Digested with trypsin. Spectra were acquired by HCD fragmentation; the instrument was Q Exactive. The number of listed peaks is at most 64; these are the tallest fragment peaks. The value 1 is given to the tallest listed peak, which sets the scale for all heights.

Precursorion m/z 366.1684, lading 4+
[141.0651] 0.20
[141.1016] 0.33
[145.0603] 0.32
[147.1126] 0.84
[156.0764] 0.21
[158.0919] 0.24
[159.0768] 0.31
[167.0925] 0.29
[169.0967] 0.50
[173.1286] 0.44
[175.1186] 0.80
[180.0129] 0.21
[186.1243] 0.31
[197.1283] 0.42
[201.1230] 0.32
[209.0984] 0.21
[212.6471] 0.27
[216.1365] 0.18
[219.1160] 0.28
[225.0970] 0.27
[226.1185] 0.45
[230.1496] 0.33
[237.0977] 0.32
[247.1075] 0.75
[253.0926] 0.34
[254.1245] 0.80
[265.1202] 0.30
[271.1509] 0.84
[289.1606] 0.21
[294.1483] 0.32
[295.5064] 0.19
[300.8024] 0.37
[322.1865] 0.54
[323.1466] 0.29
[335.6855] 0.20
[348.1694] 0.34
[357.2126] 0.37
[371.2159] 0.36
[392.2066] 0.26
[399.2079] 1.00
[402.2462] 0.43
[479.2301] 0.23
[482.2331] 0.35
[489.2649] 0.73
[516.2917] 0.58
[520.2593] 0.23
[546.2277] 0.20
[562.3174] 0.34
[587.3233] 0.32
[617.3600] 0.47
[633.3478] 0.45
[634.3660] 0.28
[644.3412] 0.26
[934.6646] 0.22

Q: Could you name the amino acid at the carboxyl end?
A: Lysine (K)

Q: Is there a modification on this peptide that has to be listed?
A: Yes. On the peptide: oxidation on M10.

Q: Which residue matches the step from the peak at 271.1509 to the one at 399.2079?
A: The interval measures 128.0570 and matches glutamine (Q), residue mass 128.0586.

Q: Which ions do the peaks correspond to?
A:
m/z 147.1126: y1
m/z 294.1483: y2
m/z 546.2277: y4
m/z 271.1509: b2
m/z 399.2079: b3
m/z 230.1496: y2-64
m/z 482.2331: y4-64
m/z 254.1245: b2-17
m/z 479.2301: b4-17
m/z 371.2159: a3

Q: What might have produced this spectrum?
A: NRQPQYEDHM[Oxidation]K [near certain, 98%]